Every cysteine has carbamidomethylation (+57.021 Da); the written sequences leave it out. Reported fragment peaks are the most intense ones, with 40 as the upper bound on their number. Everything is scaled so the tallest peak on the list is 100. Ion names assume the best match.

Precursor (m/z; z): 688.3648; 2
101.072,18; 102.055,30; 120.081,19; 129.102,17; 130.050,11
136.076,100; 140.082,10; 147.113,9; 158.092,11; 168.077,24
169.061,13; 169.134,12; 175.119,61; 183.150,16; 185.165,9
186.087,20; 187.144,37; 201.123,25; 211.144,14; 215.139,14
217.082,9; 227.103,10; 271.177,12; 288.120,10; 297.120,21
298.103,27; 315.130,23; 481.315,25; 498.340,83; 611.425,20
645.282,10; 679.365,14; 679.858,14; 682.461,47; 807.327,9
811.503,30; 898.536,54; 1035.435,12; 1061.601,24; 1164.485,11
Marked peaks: 175.12 -> y1 +R, 498.34 -> y4 +PIL, 611.43 -> y5 +I, 682.46 -> y6 +A, 811.50 -> y7 +E, 898.54 -> y8 +S, 1061.60 -> y9 +Y, 186.09 -> b2 +QG, 315.13 -> b3 +E, 271.18 -> y2-NH3, 481.32 -> y4-NH3, 168.08 -> b2-H2O, 169.06 -> b2-NH3, 297.12 -> b3-H2O, 298.10 -> b3-NH3, 101.07 -> a1, 158.09 -> a2, 679.37 -> precursor-H2O++, 679.86 -> precursor-NH3++, 183.15 -> internal IP-CO, 211.14 -> internal IP, 217.08 -> internal SE, 288.12 -> internal SEA, 102.06 -> imm(E), 136.08 -> imm(Y)
Proposed peptide: QGEYSEAIPILR
Estimated probability: 0.99
Calculated monoisotopic mass: 1374.7143 Da
Intensity explained: 77%
Backbone bonds with an ion: 8 of 11
Organism: Homo sapiens
Neutral mass: 1374.715 Da
Order not fixed by the main ion series: Q1-G2, P9-L11

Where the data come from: The sample was sourced from Homo sapiens. Fragmentation type: HCD.